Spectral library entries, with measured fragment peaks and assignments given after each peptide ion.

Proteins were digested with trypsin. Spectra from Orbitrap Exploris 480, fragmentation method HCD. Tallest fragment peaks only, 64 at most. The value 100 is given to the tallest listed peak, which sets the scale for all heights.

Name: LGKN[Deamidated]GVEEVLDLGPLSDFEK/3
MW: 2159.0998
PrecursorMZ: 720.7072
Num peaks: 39
120.081 30 immonium F
129.102 34 y1-18
147.113 14 y1
182.053 11
201.123 21 internal LS
211.144 13 internal PL
213.123 14
226.119 14
227.031 11
229.118 29 internal VE
271.575 12
316.960 12
414.233 14 b4
414.707 28 b8^2+
415.101 17
418.212 35 y7^2+
423.223 16 y3
435.128 12
450.245 17
481.357 12
505.874 12
578.297 29 b11^2+
625.282 47 y5
699.353 24
700.368 19
738.369 27 y6
757.469 17
826.042 14
828.410 75 b8
834.991 12
835.416 100 y7
892.441 78 y8
927.480 48 b9
982.581 22
1005.522 18 y9
1120.547 49 y10
1155.584 39 b11
1540.497 15
2126.781 13
Match confidence: 0.95

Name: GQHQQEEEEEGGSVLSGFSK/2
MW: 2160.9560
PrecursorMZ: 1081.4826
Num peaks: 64
110.071 44 immonium H
120.081 7 immonium F
120.167 10
120.222 11
129.102 15 y1-18
130.086 7 y1-17
147.113 13 y1
155.092 7
216.134 8 y2-18
234.145 46 y2
266.125 35 internal QH
305.135 40 b3-18
323.146 63 b3
340.172 20
381.213 20 y3
394.183 7 internal QHQ
438.234 50 y4
451.204 65 b4
468.230 10
507.254 7 y5-18
525.266 100 y5
579.263 35 b5
638.350 61 y6
704.275 10 b13-18^2+
708.305 36 b6
713.279 7 b13^2+
737.418 15 y7
824.450 13 y8
837.347 29 b7
881.471 16 y9
911.414 9 y17-18^2+
938.492 49 y10
966.390 25 b8
971.431 7
979.940 13 y18-18^2+
980.435 18 y18-17^2+
988.943 95 y18^2+
1055.457 10
1063.968 31
1067.540 28 y11
1072.479 31 p-18^2+
1072.975 76 p-17^2+
1095.431 24 b9
1196.583 25 y12
1224.474 29 b10
1281.497 10 b11
1325.620 29 y13
1338.519 10 b12
1407.541 8 b13-18
1425.552 11 b13
1454.663 33 y14
1506.610 15 b14-18
1524.615 18 b14
1565.694 8 y15-18
1583.704 38 y15
1637.701 23 b15
1693.750 11 y16-18
1694.740 24 y16-17
1711.762 40 y16
1724.729 10 b16
1821.806 7 y17-18
1822.802 17 y17-17
1839.820 18 y17
1928.825 8 b18
Match confidence: 0.99

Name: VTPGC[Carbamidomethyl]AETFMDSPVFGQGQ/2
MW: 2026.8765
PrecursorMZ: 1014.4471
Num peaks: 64
110.071 12
120.081 95 immonium F
129.102 18
130.049 24 y1-17
136.075 27
147.076 58 y1
159.092 12
169.061 17
169.133 15
170.044 13
186.087 34 y2-18
187.071 47 y2-17
201.123 16 b2
204.087 13
204.098 100 y2
205.098 23 internal FG
226.119 13
243.109 12 internal GQG
245.128 11
314.146 20 y3-18
315.112 20 internal PGC[Carbamidomethyl]
315.130 17 y3-17
332.156 19 y3
333.155 43 internal FGQ
344.197 11 internal PVF
354.140 33
371.166 13 y4-18
372.150 26 y4-17
386.148 26 internal PGC[Carbamidomethyl]A
389.177 34 y4
453.244 14
487.196 12
515.192 58 internal PGC[Carbamidomethyl]AE
518.236 17
519.220 33 y5-17
529.276 15 internal PVFGQ
536.246 88 y5
598.228 30
616.240 33 internal PGC[Carbamidomethyl]AET
677.296 11
688.390 14
697.297 13 b7-18
715.313 17 b7
732.367 76 y7
745.302 17
763.308 26
798.347 11 b8-18
816.355 14 b8
819.398 19 y8
823.419 45
862.374 14
894.346 20
945.417 18 b9-18
963.424 21 b9
1009.374 55
1078.388 26
1094.466 13 b10
1096.397 34
1166.606 11
1274.521 13
1278.503 29 b12-18
1292.523 23
1296.517 28 b12
1492.651 21 b14
Match confidence: 0.99

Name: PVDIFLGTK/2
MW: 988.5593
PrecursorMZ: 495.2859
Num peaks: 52
120.080 6 immonium F
129.102 9 y1-18
130.086 6 y1-17
147.112 11 y1
169.133 100 a2
197.128 19 b2
201.123 3 y4-17^2+
203.121 4
215.102 1 internal VD
229.118 8 internal DI
230.149 2 y2-18
231.115 1
233.164 3 internal IF-28
248.160 8 y2
261.159 5 internal IF
269.160 1
287.171 3 y3-18
305.181 26 y3
312.155 21 b3
318.181 2 internal FLG
328.186 5 internal VDI
331.165 2
376.186 16 internal DIF
397.244 3 a4
400.255 3 y4-18
401.216 1
418.265 17 y4
419.227 1 internal FLGT
425.238 4 b4
433.207 1
447.260 2
459.220 1
475.254 4 internal VDIF
489.270 3 internal DIFL
518.294 1
544.312 2 a5
546.292 2
547.328 2 y5-18
560.342 1
565.333 18 y5
572.306 3 b5
588.329 1
647.338 1
659.360 2
660.408 1 y6-18
678.417 14 y6
758.429 3
775.434 5 y7-18
793.443 63 y7
874.502 3 y8-18
892.511 34 y8
902.495 1
Match confidence: 0.99